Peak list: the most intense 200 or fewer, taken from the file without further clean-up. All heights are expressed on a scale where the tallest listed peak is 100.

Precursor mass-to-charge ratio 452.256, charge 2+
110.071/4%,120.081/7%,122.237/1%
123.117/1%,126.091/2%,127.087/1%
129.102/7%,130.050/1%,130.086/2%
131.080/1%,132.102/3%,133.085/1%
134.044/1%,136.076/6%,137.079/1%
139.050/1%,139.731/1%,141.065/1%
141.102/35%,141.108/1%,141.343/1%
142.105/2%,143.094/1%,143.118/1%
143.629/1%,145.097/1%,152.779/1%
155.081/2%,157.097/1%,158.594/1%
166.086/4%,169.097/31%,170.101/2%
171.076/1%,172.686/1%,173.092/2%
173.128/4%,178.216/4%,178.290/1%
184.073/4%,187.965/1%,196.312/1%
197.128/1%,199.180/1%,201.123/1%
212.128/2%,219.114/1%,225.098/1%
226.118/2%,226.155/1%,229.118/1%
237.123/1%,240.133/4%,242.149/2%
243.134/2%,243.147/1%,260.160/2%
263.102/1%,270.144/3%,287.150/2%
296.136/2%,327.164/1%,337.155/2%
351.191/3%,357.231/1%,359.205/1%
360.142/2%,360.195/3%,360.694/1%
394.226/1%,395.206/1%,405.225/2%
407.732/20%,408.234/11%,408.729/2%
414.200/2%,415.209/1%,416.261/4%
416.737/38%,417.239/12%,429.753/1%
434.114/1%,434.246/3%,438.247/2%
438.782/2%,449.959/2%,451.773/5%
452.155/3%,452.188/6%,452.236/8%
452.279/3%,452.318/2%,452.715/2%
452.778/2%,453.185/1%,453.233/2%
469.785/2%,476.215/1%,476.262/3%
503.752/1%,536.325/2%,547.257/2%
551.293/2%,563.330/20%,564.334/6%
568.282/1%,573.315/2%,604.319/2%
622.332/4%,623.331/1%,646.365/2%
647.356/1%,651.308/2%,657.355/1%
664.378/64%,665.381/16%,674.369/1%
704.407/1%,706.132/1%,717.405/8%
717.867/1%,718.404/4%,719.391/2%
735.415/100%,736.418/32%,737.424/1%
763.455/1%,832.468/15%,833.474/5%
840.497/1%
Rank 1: APATFRQL, 99%
Monoisotopic mass: 902.4974 Da | Share of listed intensity explained: 73% | Backbone bonds with an ion: 7 of 7 | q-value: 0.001 | Protein: N-acetyltransferase 8 (NAT8, Q9UHE5) | Protein positions: 29-36 | Species: Homo sapiens | Stretches of unproven order: none
Marked peaks: 735.415 y6, 664.378 y5, 416.737 y7^2+, 141.102 a2, 736.418 y6 iso1, 169.097 b2, 407.732 y7-18^2+, 563.330 y4, 665.381 y5 iso1, 832.468 y7, 417.239 y7^2+ iso1, 408.234 y7-18^2+ iso1, 717.405 y6-18, 120.081 F immonium, 564.334 y4 iso1, 833.474 y7 iso1, 240.133 b3, 718.404 y6-18 iso1, 416.261 y3, 270.144 int. PAT, 132.102 y1, 476.262 int. ATFR, 405.225 int. TFR, 173.092 int. AT, 142.105 a2 iso1, 242.149 y2-18, 243.134 y2-17, 170.101 b2 iso1, 260.160 y2, 646.365 y5-18, 573.315 int. PATFR, 155.081 int. AT-18, 359.205 y6-18^2+, 737.424 y6 iso2, 647.356 y5-17, 145.097 int. AT-28

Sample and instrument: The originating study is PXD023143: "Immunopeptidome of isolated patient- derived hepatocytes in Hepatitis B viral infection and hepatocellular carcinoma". Species sampled: Homo sapiens. A protease was not used on the sample before the peptides were measured. Note that the data were acquired on Orbitrap Fusion Lumos with HCD fragmentation.